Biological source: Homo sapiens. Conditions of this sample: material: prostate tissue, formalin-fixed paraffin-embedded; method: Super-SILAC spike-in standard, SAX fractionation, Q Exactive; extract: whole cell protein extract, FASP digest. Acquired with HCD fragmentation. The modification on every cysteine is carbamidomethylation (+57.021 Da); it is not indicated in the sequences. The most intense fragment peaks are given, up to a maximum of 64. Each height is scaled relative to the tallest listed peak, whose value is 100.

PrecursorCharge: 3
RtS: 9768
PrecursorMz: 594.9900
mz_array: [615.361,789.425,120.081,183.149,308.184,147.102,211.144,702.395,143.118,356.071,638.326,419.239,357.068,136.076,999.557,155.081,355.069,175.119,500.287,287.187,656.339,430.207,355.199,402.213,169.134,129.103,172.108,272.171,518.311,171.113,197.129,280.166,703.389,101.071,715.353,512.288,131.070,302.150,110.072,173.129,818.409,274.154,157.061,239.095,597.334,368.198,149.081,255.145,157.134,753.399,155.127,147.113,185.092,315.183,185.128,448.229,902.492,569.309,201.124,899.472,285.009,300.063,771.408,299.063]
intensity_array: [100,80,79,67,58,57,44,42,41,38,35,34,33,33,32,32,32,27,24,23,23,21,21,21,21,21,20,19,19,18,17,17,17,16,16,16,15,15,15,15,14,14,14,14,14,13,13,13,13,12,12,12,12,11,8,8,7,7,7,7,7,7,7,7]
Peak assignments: 101.071 = a(2), 120.081 = immonium F, 175.119 = y(1), 255.145 = y(2)-NH3, 272.171 = y(2), 302.150 = PGF internal, 308.184 = y(5)²⁺, 355.199 = PLGS internal, 402.213 = y(3)-NH3, 419.239 = y(3), 430.207 = b(5), 500.287 = y(9)²⁺, 512.288 = PGFPL internal, 518.311 = y(4), 569.309 = PGFPLG internal, 615.361 = y(5), 702.395 = y(6), 771.408 = y(7)-H2O, 789.425 = y(7), 999.557 = y(9)
Potential peptides:
- GAPGFPLGSPLSSPVFPR: very strong
Mods: none
Formula: C84H127N21O22
Monoisotopic mass: 1781.9465 Da
Precursor error: +1.0 ppm
Share of listed intensity explained: 43%
Backbone bonds with an ion: 9 of 17
Protein match: Desmin (DES, P17661)
Protein positions: 20-37
Protein's organism: Homo sapiens
Neutral mass: 1781.948 Da